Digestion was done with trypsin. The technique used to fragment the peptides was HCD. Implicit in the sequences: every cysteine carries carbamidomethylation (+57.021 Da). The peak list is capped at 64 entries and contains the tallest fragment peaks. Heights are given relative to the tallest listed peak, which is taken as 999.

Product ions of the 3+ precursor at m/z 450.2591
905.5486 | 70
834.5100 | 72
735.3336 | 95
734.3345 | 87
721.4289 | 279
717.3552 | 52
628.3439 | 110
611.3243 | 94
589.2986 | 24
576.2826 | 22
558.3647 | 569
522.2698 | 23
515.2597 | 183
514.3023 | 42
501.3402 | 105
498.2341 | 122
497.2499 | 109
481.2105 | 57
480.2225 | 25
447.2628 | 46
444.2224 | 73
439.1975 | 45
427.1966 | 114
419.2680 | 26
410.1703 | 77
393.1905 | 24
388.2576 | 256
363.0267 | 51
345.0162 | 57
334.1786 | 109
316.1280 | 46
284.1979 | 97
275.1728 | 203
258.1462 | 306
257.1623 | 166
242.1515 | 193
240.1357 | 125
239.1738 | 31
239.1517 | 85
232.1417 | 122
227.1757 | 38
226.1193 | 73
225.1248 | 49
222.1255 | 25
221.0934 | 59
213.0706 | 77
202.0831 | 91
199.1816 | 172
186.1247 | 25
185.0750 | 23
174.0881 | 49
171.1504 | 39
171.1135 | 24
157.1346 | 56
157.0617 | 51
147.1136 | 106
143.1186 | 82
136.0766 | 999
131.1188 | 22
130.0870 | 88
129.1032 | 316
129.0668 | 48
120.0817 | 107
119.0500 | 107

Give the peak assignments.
[(129.10, "y1-H2O"), (130.09, "y1-NH3"), (136.08, "immonium Y"), (143.12, "int(GL-CO)"), (147.11, "y1"), (171.11, "int(GL)"), (174.09, "a2"), (199.18, "int(LI-CO)"), (202.08, "b2"), (221.09, "int(YG)"), (227.18, "int(LI)"), (242.15, "int(IQ)"), (257.16, "y2-H2O"), (258.15, "y2-NH3"), (275.17, "y2"), (284.20, "int(GLI)"), (316.13, "b3"), (334.18, "int(LYG)"), (388.26, "y3"), (427.20, "b4-NH3"), (444.22, "b4"), (447.26, "int(LYGL)"), (497.25, "b5-H2O"), (498.23, "b5-NH3"), (501.34, "y4"), (515.26, "b5"), (558.36, "y5"), (628.34, "b6"), (721.43, "y6"), (834.51, "y7"), (905.55, "y8")]

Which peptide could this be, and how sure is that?
NSNKALYGLIQK
Confidence in the match: 0.99
Alternatives: none found

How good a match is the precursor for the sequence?
The calculated m/z comes out at 450.2576, for an error of +3.3 ppm.

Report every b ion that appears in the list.
b2, b3, b4, b5 and b6.